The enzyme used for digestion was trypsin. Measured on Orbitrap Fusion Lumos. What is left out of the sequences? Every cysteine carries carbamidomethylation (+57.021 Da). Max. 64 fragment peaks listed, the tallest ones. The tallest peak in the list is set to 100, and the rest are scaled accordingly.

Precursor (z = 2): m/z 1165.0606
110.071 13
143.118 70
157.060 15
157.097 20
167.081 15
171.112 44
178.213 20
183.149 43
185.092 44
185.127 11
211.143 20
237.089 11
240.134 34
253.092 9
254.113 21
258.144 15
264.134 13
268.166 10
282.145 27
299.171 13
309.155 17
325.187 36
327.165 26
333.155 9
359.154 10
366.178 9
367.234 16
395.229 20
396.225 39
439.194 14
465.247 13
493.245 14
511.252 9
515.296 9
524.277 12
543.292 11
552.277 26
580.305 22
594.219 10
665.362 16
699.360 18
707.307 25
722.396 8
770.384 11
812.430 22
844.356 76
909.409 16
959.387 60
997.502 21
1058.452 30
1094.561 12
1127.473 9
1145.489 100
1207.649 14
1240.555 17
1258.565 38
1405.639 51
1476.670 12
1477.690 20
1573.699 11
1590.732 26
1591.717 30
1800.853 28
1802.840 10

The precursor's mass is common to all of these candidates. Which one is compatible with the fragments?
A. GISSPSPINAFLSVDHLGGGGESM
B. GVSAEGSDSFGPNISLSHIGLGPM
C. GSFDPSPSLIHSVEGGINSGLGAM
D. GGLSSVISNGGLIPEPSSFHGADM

A, GISSPSPINAFLSVDHLGGGGESM.

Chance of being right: 99%
Assignments: 237.089 -> y_2, 594.219 -> y_7, 707.307 -> y_8, 844.356 -> y_9, 959.387 -> y_10, 1058.452 -> y_11, 1145.489 -> y_12, 1258.565 -> y_13, 1405.639 -> y_14, 1476.670 -> y_15, 1590.732 -> y_16, 1800.853 -> y_18, 171.112 -> b_2, 258.144 -> b_3, 1127.473 -> y_12-H2O, 1240.555 -> y_13-H2O, 1573.699 -> y_16-NH3, 240.134 -> b_3-H2O, 327.165 -> b_4-H2O, 511.252 -> b_6-H2O, 143.118 -> a_2, 157.097 -> int(SP-CO), 167.081 -> int(SP-H2O), 183.149 -> int(PI-CO), 185.092 -> int(SP), 211.143 -> int(PI), 253.092 -> int(DH), 264.134 -> int(PSP-H2O), 282.145 -> int(PSP), 299.171 -> int(INA), 325.187 -> int(PIN), 333.155 -> int(NAF), 359.154 -> int(SSPS), 366.178 -> int(DHL), 395.229 -> int(PSPI), 396.225 -> int(PINA), 439.194 -> int(SVDH), 465.247 -> int(VDHL), 543.292 -> int(PINAF), 580.305 -> int(PSPINA), 110.071 -> imm(H)